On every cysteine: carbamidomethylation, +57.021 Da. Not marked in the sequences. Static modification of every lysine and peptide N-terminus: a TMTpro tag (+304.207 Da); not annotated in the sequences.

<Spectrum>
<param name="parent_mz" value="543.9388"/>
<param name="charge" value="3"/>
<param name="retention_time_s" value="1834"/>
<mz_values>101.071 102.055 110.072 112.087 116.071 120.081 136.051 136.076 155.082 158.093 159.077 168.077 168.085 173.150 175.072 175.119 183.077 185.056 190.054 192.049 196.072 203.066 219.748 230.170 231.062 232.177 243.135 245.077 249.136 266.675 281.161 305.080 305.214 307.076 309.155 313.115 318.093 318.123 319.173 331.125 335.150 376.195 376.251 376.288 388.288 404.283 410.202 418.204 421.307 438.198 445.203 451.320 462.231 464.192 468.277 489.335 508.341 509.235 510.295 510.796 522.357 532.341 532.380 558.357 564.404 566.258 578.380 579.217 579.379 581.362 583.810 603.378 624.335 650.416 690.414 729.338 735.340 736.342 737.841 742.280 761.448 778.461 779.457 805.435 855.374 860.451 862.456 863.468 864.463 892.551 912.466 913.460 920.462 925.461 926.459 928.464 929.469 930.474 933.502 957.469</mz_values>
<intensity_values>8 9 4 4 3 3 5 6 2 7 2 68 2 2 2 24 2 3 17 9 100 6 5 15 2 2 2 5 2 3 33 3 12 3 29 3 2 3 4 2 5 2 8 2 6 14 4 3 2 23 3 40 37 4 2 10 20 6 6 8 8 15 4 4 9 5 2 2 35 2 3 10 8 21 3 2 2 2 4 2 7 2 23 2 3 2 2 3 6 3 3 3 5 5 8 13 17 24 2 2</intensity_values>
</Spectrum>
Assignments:
mz,ion
175.119,y1
335.150,y2
168.077,y2 2+
464.192,y3
579.217,y4
742.280,y5
855.374,y6
266.675,b2 2+
583.810,b7 2+
158.093,y1-NH3
318.123,y2-NH3
101.071,imm Q
102.055,imm E
112.087,imm R-NH3
136.076,imm Y
305.214,tag ion
Top candidate: RAQDLYDECR, probability 90%
Elemental formula: C61[13C]7H109N19[15N]2O23S | Precursor mass error: +2.7 ppm | Explained intensity: 18% | Neutral mass: 1628.795 Da | Order taken from the database: R1-A2, Q3-D4

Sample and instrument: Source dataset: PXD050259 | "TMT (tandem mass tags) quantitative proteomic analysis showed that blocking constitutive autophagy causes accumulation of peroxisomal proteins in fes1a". Source organism: Arabidopsis thaliana. Sample conditions: material: seedlings; medium: MS solid medium. Digested with trypsin. Acquired on Q Exactive HF with HCD.